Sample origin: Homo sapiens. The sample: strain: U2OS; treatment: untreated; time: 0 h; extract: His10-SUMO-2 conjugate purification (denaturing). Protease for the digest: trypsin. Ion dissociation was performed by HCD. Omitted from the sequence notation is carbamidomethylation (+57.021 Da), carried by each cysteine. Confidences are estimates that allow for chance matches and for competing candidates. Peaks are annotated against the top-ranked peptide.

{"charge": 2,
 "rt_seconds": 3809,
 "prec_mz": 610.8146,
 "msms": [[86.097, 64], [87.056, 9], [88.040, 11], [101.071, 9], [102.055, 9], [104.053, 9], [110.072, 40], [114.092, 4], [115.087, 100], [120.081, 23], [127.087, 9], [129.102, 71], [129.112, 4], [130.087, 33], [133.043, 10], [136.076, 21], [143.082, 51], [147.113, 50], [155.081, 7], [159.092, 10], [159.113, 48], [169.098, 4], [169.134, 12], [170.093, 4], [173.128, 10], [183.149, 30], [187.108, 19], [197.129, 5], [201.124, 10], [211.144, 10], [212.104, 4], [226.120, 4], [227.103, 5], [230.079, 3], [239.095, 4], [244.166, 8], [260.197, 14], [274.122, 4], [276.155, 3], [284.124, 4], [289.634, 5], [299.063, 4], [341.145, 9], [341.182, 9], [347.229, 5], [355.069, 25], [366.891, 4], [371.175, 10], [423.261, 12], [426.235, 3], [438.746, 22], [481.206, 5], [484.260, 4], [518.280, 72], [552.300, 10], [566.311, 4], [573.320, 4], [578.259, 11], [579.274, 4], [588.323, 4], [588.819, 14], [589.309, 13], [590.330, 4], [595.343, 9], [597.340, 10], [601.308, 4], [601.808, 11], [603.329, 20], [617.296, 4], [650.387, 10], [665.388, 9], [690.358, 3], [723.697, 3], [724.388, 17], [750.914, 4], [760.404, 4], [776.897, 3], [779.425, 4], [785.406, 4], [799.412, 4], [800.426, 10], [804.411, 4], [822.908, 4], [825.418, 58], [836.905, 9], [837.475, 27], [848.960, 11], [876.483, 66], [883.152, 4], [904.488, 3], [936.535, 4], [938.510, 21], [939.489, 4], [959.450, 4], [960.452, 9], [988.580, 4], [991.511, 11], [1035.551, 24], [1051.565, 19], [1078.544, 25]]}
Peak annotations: y1+ = 147.113, y2+ = 260.197, y3+ = 423.261, y5+ = 650.387, y6+ = 779.425, y7+ = 876.483, y7++ = 438.746, y8+ = 991.511, y9+ = 1078.544, b1+ = 143.082, y1-H2O+ = 129.102, y1-NH3+ = 130.087, b2-H2O+ = 212.104, a1+ = 115.087, prec-H2O++ = 601.808, int PEN = 341.145, int PENLY = 617.296, immonium L/I = 86.097, immonium N = 87.056, immonium D = 88.040, immonium E = 102.055, immonium Y = 136.076
Rank 1: [+43.0058]-VSDPENLYLK [near certain]
Modifications: carbamylation on the N-terminus | Formula: C54H85N13O19 | Error: +5.1 ppm | Intensity explained: 42% | Bonds covered: 8 of 9 | Taxon: Homo sapiens | Observed mass: 1219.615 Da